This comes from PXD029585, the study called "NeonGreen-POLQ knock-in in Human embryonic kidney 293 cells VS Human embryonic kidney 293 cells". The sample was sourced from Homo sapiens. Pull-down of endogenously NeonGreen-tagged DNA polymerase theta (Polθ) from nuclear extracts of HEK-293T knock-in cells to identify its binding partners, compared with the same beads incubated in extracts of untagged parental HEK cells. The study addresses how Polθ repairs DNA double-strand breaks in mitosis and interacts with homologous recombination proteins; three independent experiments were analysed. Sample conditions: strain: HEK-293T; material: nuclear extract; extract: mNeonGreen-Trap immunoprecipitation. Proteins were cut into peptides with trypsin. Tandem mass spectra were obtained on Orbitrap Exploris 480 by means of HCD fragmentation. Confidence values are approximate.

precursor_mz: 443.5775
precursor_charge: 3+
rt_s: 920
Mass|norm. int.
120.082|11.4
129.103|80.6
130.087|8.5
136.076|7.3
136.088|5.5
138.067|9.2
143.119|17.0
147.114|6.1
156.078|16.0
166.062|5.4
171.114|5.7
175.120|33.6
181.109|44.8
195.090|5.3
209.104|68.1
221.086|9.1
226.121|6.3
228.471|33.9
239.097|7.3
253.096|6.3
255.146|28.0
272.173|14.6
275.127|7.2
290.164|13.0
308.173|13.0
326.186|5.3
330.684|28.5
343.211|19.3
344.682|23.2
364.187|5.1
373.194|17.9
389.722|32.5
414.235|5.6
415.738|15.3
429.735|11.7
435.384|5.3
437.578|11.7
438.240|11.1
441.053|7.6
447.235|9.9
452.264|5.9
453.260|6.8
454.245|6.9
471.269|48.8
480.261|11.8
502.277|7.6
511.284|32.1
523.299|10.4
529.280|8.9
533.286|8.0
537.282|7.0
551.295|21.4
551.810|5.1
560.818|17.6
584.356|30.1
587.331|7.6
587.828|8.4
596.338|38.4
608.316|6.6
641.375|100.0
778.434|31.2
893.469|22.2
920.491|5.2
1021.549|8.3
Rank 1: HAVKDHGLQAPR
How sure: 0.99
Other candidates: none
Modifications: none
Chemical formula: C57H93N21O16
Calculated mass: 1327.7109 Da
Precursor error: -0.2 ppm
Share of listed intensity explained: 73%
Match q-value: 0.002
Cleavage: one end was not made by the enzyme
Residues the ladder does not order: none
Ions assigned:
ion	m/z
AV-CO internal	143.119
AV internal	171.114
y1	175.120
a2	181.109
HG internal	195.090
b2	209.104
DH internal	253.096
y2-NH3	255.146
y2	272.173
b3-H2O	290.164
b3	308.173
y3-NH3	326.186
y3	343.211
b6++	344.682
b7-H2O++	364.187
b7++	373.194
y7++	389.722
AVKD internal	414.235
b8++	429.735
precursor-H2O+++	437.578
y8++	447.235
y4-H2O	453.260
y4-NH3	454.245
y4	471.269
VKDH internal	480.261
y9-H2O++	502.277
y9++	511.284
a5	523.299
b10++	529.280
b5-H2O	533.286
b5	551.295
y10-H2O++	551.810
y10++	560.818
y5	584.356
y11-H2O++	587.331
y11-NH3++	587.828
y11++	596.338
y6	641.375
y7	778.434
y8	893.469
y9	1021.549